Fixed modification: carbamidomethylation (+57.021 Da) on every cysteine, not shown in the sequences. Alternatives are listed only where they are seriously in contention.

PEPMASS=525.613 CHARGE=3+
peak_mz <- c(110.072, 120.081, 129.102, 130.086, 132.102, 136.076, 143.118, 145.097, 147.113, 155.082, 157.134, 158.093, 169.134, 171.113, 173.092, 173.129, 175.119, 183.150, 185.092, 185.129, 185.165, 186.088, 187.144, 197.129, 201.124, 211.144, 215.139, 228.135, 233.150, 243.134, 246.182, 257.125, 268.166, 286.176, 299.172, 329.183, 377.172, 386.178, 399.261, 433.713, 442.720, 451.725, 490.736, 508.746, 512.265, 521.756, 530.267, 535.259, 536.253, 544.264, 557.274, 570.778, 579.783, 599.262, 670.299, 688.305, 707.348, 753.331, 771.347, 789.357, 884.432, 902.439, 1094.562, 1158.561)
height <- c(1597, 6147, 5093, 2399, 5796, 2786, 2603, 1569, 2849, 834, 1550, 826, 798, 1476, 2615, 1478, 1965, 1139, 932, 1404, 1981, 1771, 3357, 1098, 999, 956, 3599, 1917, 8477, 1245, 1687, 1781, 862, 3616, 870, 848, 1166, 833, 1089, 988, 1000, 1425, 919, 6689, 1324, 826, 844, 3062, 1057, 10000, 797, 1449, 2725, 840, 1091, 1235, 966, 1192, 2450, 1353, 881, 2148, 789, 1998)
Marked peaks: 544.264 = b10^2; 233.150 = y2; 508.746 = b9^2; 132.102 = y1; 286.176 = y3-18; 215.139 = y2-18; 535.259 = b10-18^2; 579.783 = b11^2; 173.092 = int(AT); 771.347 = b7-18; 902.439 = b8; 1158.561 = b11; 228.135 = int(LN); 257.125 = int(NAA); 186.088 = int(NA); 145.097 = int(AT-28); 157.134 = int(AL-28); 570.778 = b11-18^2; 451.725 = b8^2; 185.129 = int(AL); 789.357 = b7; 688.305 = b6; 670.299 = b6-18; 399.261 = y4-18; 442.720 = b8-18^2; 185.092 = int(PS); 884.432 = b8-18; 299.172 = int(LNA); 329.183 = int(TLN); 599.262 = b5-18; 155.082 = int(AT-18); 386.178 = b7-18^2; 158.093 = int(NA-28); 1094.562 = b11-64
Proposed peptide: EM[+15.9949]RPSATLNAALATL
Confidence: 0.99
Lower-ranked matches: n/a
Mods: oxidation on M2
Calculated mass: 1573.8134 Da
Bonds covered: 8 of 14
Organism: Aliivibrio salmonicida
Residues the ladder does not order: E1-A6, L12-A13

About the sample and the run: The sample under study is from Aliivibrio salmonicida LFI1238. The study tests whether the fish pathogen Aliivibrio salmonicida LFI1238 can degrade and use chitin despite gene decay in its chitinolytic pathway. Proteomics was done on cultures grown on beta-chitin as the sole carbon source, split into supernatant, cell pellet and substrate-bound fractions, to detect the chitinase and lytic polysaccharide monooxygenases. Sample conditions: strain: LFI1238; medium: minimal medium with 1% beta-chitin as sole carbon source; time: mid-exponential phase. Protease for the digest: trypsin. Acquisition details: instrument Q Exactive, fragmentation HCD.